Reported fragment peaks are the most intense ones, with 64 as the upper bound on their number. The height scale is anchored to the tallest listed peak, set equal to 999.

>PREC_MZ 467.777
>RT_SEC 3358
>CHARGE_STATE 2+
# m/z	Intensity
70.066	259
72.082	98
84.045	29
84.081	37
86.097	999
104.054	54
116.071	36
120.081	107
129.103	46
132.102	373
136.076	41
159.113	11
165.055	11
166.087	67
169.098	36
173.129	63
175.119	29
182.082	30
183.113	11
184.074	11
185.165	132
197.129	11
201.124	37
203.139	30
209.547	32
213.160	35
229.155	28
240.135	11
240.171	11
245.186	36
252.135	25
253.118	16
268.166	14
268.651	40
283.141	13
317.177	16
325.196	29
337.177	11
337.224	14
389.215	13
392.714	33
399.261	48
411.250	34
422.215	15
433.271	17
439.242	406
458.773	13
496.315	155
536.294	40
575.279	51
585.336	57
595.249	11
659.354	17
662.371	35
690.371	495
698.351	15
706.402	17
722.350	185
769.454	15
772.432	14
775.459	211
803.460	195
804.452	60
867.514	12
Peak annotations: imm L/I 86.097 | b7 690.371 | b4 439.242 | y1 132.102 | imm P 70.066 | a8 775.459 | b8 803.460 | y5 496.315 | y4 399.261 | b5 536.294 | b5^2 268.651 | y2 245.186 | int PA 169.098 | a7 662.371 | a4 411.250 | b3 325.196 | int PPG 252.135 | b6^2 317.177 | b4-NH3 422.215 | int PGL 268.166 | int PAN 283.141 | prec-H2O^2 458.773 | b7-NH3^2 337.177
Peptide: RPANPPGLL, high, 99%
Modifications: none
Molecular formula: C42H71N13O11
Calculated mass: 933.5396 Da
Matched intensity: 69%
Bonds covered: 6 of 8
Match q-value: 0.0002
Protein: Myosin-14 (MYH14, Q7Z406)
Taxon: Homo sapiens
Order not shown by the fragments: R1-A3

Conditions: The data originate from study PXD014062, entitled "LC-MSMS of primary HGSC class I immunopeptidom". The sample derives from Homo sapiens. Sample conditions: material: ovarian tumor tissue; clinical group: high-grade serous ovarian carcinoma; extract: MHC class I immunoprecipitated peptides (W6/32). No enzymatic digestion preceded the measurement of these peptides. MS instrument: Q Exactive HF.